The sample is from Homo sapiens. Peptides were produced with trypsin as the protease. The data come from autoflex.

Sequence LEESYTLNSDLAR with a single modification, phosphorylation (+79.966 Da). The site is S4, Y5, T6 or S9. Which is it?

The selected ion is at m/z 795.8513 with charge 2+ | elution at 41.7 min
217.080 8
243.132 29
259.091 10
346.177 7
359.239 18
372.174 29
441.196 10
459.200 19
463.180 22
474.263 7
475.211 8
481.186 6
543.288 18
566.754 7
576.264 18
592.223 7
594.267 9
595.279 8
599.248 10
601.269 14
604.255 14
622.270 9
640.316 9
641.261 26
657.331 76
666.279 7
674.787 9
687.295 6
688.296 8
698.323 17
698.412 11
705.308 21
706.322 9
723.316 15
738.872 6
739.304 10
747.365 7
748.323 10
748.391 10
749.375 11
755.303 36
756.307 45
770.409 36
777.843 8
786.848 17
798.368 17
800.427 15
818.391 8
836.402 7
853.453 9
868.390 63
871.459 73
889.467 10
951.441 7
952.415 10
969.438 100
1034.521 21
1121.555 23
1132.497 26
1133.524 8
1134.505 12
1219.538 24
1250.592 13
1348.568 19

The modification is located at S9, i.e. LEESYTLNS[+79.9663]DLAR. y5 at 641.261, y6 at 755.303 and y7 at 868.390 will fit S9 but will not fit T6. A fit to y6 at 755.303, y7 at 868.390 and y8 at 969.438 is obtained with S9 and not with Y5. The site that agrees with y6 at 755.303, y7 at 868.390 and y8 at 969.438 is S9 and not S4.

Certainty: high
Marked peaks:
ion	m/z
y3	359.239
y4	474.263
y5	641.261
y6	755.303
y7	868.390
y8	969.438
y9	1132.497
y9(2+)	566.754
y10	1219.538
y11	1348.568
y11(2+)	674.787
y12(2+)	739.304
b2	243.132
b3	372.174
b4	459.200
b5	622.270
b6	723.316
b7	836.402
y5-H3PO4	543.288
y6-H3PO4	657.331
y7-H3PO4	770.409
y8-H3PO4	871.459
y8-NH3	952.415
y9-H3PO4	1034.521
y10-H3PO4	1121.555
y10-H2O(2+)	601.269
y11-H3PO4	1250.592
y11-NH3(2+)	666.279
b4-H2O	441.196
b5-H2O	604.255
b6-H2O	705.308
b7-H2O	818.391
b10-H3PO4	1134.505
p-H2O(2+)	786.848
int ES	217.080
int EE	259.091